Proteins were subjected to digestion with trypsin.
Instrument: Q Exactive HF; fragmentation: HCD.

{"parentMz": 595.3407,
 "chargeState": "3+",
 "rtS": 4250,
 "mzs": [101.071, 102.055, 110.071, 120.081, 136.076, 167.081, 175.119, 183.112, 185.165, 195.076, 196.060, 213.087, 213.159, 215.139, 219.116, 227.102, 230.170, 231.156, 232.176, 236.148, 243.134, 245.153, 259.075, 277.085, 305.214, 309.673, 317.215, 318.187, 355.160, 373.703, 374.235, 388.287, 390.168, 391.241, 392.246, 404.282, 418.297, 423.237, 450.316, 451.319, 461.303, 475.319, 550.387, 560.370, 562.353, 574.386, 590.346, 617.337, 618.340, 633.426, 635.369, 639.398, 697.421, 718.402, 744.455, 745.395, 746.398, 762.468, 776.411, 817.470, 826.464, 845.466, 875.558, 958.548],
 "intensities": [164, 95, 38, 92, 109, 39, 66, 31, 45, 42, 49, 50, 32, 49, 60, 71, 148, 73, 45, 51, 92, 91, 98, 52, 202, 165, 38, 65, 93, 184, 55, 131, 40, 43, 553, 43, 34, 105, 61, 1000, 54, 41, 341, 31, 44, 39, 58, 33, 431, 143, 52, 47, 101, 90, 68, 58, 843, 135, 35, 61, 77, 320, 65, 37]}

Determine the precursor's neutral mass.
That works out to 1783.000 Da: (m/z − 1.00728) × 3.

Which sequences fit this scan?
1. (tmtpro)-SPEQVLEM(ox)VK(tmtpro)	secure, 99%

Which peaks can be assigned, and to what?
- y1, 451.32
- y2, 550.39
- y3, 697.42
- y4, 826.46
- b1, 392.25
- b3, 618.34
- b4, 746.40
- b5, 845.47
- b6, 958.55
- y3-64, 633.43
- y4-64, 762.47
- a2, 461.30
- a3, 590.35
- a4, 718.40
- a5, 817.47
- VL-28 internal, 185.17
- VL internal, 213.16
- LE-28 internal, 215.14
- PE internal, 227.10
- LE internal, 243.13
- EM(ox)-18 internal, 259.08
- EM(ox) internal, 277.09
- PEQ internal, 355.16
- LEM(ox) internal, 390.17
- immonium Q, 101.07
- immonium E, 102.06
- tag ion, 305.21

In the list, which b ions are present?
b1, b3, b4, b5 and b6.